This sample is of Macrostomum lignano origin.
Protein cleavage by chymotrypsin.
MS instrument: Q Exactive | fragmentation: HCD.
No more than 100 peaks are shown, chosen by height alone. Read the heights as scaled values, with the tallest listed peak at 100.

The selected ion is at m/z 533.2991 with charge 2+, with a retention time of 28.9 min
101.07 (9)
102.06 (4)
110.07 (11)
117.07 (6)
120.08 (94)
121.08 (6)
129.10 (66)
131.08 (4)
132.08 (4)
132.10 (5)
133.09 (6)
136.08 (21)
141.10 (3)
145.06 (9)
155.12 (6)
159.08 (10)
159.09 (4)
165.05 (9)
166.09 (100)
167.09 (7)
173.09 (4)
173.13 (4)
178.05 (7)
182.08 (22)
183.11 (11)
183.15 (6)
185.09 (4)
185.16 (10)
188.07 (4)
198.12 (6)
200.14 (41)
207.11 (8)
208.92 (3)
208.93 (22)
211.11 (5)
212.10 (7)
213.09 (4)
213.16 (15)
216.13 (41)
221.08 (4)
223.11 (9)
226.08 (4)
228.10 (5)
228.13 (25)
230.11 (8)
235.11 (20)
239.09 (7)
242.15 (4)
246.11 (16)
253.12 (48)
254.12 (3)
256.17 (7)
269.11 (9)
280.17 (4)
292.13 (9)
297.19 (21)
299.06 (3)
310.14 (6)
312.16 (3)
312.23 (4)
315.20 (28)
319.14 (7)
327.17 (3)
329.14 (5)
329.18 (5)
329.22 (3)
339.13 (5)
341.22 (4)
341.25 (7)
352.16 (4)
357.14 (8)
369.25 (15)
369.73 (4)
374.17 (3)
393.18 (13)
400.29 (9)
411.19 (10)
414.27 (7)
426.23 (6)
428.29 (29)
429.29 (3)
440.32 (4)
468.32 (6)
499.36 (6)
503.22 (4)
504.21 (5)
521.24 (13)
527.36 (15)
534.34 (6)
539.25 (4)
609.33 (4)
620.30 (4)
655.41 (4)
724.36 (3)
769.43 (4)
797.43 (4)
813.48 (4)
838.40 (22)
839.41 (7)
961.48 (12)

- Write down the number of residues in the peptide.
  Peptide length = 10 residues.

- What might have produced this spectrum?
  1) SKVIVQTGSF | 0.99

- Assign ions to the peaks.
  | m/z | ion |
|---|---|
| 101.07 | imm Q |
| 117.07 | internal-GS-CO |
| 120.08 | imm F |
| 121.08 | imm F M+1 |
| 131.08 | internal-TG-CO |
| 145.06 | internal-GS |
| 159.08 | internal-TG |
| 166.09 | y1+ |
| 167.09 | y1+ M+1 |
| 185.16 | internal-VI-CO |
| 198.12 | b2-H2O+ |
| 200.14 | internal-VQ-CO |
| 212.10 | internal-QT-H2O |
| 213.16 | internal-VI |
| 216.13 | b2+ |
| 228.10 | internal-TGS-H2O |
| 228.13 | internal-VQ |
| 230.11 | internal-QT |
| 235.11 | y2-H2O+ |
| 246.11 | internal-TGS |
| 253.12 | y2+ |
| 254.12 | y2+ M+1 |
| 292.13 | y3-H2O+ |
| 297.19 | b3-H2O+ |
| 310.14 | y3+ |
| 312.23 | internal-VIV |
| 315.20 | b3+ |
| 329.18 | internal-VQT |
| 341.22 | internal-IVQ |
| 341.25 | internal-KVI |
| 369.73 | b7-H2O++ |
| 374.17 | internal-QTGS |
| 393.18 | y4-H2O+ |
| 400.29 | a4+ |
| 411.19 | y4+ |
| 428.29 | b4+ |
| 429.29 | b4+ M+1 |
| 440.32 | internal-KVIV |
| 499.36 | a5+ |
| 521.24 | y5-H2O+ |
| 527.36 | b5+ |
| 539.25 | y5+ |
| 620.30 | y6-H2O+ |
| 655.41 | b6+ |
| 813.48 | b8+ |

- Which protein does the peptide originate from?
  VWFD domain-containing protein (A0A1I8H5S9), residues 2091 to 2100; it is shared, with other genes numbering 3.